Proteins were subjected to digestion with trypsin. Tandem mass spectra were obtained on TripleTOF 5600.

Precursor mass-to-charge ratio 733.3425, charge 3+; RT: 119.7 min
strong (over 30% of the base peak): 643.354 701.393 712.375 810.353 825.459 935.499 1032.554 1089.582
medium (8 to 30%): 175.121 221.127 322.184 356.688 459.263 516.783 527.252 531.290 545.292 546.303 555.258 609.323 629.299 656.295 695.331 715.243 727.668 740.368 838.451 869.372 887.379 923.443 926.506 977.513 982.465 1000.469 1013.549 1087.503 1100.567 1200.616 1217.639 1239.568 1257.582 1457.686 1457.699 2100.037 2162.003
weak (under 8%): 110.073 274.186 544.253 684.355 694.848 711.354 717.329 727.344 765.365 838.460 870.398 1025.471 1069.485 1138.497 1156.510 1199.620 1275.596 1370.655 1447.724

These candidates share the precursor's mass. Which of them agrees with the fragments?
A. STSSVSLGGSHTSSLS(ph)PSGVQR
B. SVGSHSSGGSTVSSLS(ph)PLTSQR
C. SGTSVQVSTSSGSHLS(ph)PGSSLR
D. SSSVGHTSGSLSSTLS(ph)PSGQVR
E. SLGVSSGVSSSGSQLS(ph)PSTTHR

D fits best. The matched b and y ions number 10 for A, 3 for B, 1 for C, 16 for D and 1 for E.

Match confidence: very strong
Assigned peaks: y1 +R at 175.121; y2 +V at 274.186; y4 +GQ at 459.263; y5 +S at 546.303; y6 +P at 643.354; y6^2 at 322.184; y7 +S(ph) at 810.353; y8 +L at 923.443; b6 at 555.258; b7 +T at 656.295; b10 +SGS at 887.379; b11 +L at 1000.469; b12 +S at 1087.503; b12^2 at 544.253; b14 +ST at 1275.596; b15^2 +L at 694.848; y7-H3PO4 at 712.375; y7-H3PO4^2 at 356.688; y8-H3PO4 at 825.459; y9-H3PO4 at 926.506; y10-H3PO4 at 1013.549; y11-H3PO4 at 1100.567; b10-H2O at 869.372; b11-H2O at 982.465; b12-H2O at 1069.485; b13-H2O at 1156.510; b14-H2O at 1257.582; b14-H2O^2 at 629.299; b15-H2O at 1370.655; b16-H3PO4 at 1457.686; p-H2O^3 at 727.344; p-NH3^3 at 727.668; imm. H at 110.073